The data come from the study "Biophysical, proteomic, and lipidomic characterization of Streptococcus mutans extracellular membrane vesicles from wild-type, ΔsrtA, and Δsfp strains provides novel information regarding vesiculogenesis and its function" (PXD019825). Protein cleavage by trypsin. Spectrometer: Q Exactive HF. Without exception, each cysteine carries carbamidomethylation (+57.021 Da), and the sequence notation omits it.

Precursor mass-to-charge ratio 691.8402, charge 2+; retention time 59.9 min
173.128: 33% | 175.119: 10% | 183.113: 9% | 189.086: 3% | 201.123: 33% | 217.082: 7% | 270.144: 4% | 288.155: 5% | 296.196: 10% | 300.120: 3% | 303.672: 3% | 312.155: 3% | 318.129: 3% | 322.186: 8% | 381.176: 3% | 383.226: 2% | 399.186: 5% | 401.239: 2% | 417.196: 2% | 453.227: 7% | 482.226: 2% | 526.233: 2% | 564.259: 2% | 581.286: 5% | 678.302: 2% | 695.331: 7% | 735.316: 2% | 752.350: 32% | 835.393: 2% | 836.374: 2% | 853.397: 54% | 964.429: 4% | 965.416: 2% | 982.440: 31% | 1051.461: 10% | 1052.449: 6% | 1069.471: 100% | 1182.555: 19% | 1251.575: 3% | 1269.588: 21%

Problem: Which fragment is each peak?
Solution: 175.119: y1+, 322.186: y2+, 453.227: y3+, 581.286: y4+, 695.331: y5+, 752.350: y6+, 853.397: y7+, 982.440: y8+, 1069.471: y9+, 1182.555: y10+, 1269.588: y11+, 201.123: b2+, 401.239: b4+, 564.259: y4-NH3+, 678.302: y5-NH3+, 735.316: y6-NH3+, 835.393: y7-H2O+, 836.374: y7-NH3+, 964.429: y8-H2O+, 965.416: y8-NH3+, 1051.461: y9-H2O+, 1052.449: y9-NH3+, 526.233: y9-H2O++, 1251.575: y11-H2O+, 183.113: b2-H2O+, 296.196: b3-H2O+, 383.226: b4-H2O+, 173.128: a2+, 189.086: internal SE-CO, 217.082: internal SE, 270.144: internal SIS-H2O, 288.155: internal SIS, 300.120: internal SET-H2O, 318.129: internal SET, 417.196: internal SISE

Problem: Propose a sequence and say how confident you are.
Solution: ISISETGNQMFR
Confidence in the match: 99%

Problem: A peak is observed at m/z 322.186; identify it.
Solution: The signal at m/z 322.186 is annotated y2+: the last 2 residues (FR), charge 1+.

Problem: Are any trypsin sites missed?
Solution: None were missed.